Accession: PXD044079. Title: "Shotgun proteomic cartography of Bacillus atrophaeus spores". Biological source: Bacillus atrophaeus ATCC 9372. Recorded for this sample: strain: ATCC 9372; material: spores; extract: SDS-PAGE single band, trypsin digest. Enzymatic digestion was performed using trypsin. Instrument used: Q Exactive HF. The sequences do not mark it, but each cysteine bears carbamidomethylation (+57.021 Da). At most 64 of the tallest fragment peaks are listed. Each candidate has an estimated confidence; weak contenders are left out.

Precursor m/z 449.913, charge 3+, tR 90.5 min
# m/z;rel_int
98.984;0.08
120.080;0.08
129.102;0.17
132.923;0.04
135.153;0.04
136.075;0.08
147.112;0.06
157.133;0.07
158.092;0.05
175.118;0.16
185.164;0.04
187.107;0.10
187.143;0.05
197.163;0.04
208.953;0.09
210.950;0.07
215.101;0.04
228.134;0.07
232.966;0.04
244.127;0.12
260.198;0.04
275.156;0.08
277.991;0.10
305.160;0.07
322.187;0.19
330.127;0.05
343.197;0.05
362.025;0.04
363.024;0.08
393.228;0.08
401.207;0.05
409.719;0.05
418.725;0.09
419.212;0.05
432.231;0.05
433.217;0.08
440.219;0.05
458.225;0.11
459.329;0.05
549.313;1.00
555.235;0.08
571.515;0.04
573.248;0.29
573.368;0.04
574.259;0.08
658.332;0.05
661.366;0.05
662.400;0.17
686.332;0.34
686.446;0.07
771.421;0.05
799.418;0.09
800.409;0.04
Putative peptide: KDVDDLIVQFR (secure, 99%)
Formula: C60H98N16O19
Matched intensity: 64%
Backbone bonds with an ion: 8 of 10
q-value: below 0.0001
Protein: Hydrolase (BATR1942_03085, A0ABN3Z6U3)
Observed mass: 1346.717 Da
Annotated peaks: 120.080 is Imm-F, 158.092 is y_1-NH3, 175.118 is y_1, 187.107 is int DV-CO, 215.101 is int DV, 228.134 is int VQ, 244.127 is b_2, 275.156 is y_4²⁺, 305.160 is y_2-NH3, 322.187 is y_2, 330.127 is int DVD, 343.197 is b_3, 432.231 is y_3-H2O, 433.217 is y_3-NH3, 440.219 is b_4-H2O, 458.225 is b_4, 549.313 is y_4, 555.235 is b_5-H2O, 573.248 is b_5, 662.400 is y_5, 686.332 is b_6, 771.421 is a_7, 799.418 is b_7